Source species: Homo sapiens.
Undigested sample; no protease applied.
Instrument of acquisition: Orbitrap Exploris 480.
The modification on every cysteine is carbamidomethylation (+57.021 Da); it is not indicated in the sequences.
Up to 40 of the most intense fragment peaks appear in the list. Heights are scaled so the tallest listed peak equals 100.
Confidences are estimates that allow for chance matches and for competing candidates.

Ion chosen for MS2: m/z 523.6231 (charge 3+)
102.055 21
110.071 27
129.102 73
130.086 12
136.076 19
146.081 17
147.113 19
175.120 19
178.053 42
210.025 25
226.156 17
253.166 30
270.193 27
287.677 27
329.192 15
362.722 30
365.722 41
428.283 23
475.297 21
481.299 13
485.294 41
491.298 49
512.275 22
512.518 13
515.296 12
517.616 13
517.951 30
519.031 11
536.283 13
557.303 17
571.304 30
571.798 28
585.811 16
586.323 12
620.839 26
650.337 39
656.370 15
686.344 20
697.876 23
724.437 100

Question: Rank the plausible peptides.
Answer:
#1 LREVSAAREEVPGR, 99%

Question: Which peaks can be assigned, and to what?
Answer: y12^2 650.337; b10^2 571.304; b2-NH3 253.166; prec-NH3^3 517.951; b2 270.193; b11^2 620.839; b13^2 697.876; imm. E 102.055; y6 686.344; y1 175.120; y5 557.303; y11^2 585.811; b6 656.370; y3 329.192; y10^2 536.283; prec-H2O^3 517.616